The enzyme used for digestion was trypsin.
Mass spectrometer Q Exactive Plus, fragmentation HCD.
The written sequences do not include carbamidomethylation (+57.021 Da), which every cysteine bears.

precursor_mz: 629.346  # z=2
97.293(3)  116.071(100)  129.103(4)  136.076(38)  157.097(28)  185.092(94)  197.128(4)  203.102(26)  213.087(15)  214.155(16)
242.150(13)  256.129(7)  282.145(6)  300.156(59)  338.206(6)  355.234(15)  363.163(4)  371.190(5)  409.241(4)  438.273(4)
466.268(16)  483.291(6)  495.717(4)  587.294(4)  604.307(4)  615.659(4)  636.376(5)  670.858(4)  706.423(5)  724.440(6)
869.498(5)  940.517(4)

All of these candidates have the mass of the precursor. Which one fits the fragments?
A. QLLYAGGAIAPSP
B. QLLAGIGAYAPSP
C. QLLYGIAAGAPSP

Which one? B, QLLAGIGAYAPSP.

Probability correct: 0.99
Peak identities: {"116.07": "y1", "203.10": "y2", "300.16": "y3", "371.19": "y4", "242.15": "b2", "355.23": "b3", "483.29": "b5", "724.44": "b8", "185.09": "y2-18", "282.15": "y3-18", "587.29": "y6-18", "338.21": "b3-17", "409.24": "b4-17", "466.27": "b5-17", "636.38": "b7-17", "706.42": "b8-18", "869.50": "b9-18", "940.52": "b10-18", "214.16": "a2", "256.13": "int(APS)", "363.16": "int(GAYA)", "136.08": "Imm-Y"}